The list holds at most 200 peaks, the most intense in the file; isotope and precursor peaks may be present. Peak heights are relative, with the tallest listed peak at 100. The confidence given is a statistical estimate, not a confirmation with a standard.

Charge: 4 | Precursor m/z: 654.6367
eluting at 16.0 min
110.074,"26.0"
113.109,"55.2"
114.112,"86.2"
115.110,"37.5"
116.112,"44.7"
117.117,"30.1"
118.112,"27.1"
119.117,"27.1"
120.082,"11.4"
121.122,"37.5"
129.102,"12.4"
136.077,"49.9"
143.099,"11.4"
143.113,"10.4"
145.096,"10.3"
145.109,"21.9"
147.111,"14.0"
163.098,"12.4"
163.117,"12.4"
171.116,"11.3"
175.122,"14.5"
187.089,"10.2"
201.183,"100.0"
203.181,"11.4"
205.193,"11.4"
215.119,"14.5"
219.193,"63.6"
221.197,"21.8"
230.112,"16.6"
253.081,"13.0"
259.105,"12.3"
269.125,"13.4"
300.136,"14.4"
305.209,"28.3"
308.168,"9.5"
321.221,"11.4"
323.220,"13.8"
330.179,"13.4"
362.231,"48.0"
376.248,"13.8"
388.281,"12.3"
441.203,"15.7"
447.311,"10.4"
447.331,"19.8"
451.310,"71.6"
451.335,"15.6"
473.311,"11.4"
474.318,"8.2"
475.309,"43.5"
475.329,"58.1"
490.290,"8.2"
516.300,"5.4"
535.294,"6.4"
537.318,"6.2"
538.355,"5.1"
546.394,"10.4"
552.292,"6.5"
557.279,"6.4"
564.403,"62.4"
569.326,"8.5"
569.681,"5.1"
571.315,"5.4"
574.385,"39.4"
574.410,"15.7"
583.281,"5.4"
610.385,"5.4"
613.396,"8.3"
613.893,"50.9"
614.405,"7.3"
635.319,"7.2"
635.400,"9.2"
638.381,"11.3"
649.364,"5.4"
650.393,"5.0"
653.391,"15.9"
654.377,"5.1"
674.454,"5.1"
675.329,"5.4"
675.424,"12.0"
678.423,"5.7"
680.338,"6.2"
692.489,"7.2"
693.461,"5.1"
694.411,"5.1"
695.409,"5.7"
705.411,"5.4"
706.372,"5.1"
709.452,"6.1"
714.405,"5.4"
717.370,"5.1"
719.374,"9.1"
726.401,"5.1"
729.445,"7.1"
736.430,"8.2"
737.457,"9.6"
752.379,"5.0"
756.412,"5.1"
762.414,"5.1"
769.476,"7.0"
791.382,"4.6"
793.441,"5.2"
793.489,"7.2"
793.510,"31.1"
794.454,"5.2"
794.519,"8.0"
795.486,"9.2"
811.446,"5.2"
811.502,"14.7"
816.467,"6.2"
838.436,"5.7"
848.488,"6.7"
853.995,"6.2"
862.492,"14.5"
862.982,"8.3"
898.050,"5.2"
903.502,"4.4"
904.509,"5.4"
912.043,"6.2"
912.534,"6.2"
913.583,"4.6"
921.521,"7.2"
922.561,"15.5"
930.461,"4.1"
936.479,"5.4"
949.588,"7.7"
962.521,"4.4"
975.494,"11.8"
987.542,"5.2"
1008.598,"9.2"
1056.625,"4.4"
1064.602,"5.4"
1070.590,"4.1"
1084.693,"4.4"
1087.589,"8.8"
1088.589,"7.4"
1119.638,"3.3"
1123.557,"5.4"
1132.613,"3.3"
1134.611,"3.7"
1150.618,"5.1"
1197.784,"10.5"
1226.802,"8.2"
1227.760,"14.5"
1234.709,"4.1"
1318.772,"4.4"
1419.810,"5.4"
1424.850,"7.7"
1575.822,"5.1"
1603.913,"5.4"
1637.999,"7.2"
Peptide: [iTRAQ8plex]-GIVYGK[iTRAQ8plex]PTNQGVTQLK[iTRAQ8plex] (prob. 99%)
Mods: an iTRAQ 8-plex tag on the N-terminus, an iTRAQ 8-plex tag on K6 and an iTRAQ 8-plex tag on K16
Mass error: -15.2 ppm
Explained intensity: 42%
Cleavages seen: 12 of 15
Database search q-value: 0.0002
Order not fixed by the main ion series: P7-T8, N9-Q10, T13-Q14
Peaks accounted for: 113.109 is tag reporter; 114.112 is tag reporter; 115.110 is tag reporter; 116.112 is tag reporter; 117.117 is tag reporter; 118.112 is tag reporter; 119.117 is tag reporter; 121.122 is tag reporter; 136.077 is imm(Y); 362.231 is b1; 447.331 is a2; 451.310 is y1; 475.309 is b2; 546.394 is a3; 564.403 is y2; 574.385 is b3; 613.893 is b6++; 650.393 is parent-NH3++++; 653.391 is internal YGK[iTRAQ8plex]; 675.424 is y3-NH3; 695.409 is y10++; 709.452 is a4; 737.457 is b4; 793.510 is y4; 794.454 is b5; 794.519 is y4 iso1; 853.995 is b11-NH3++; 862.492 is b11++; 912.043 is b12++; 949.588 is y6; 1424.850 is b8

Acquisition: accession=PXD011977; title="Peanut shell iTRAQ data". Biological source: Arachis hypogaea. The sample: run type: fraction series; material: shell; extract: high-pH reversed-phase peptide fraction; itraq channels: mixed treatment conditions. enzyme=trypsin. The mass spectrometer was TripleTOF 5600.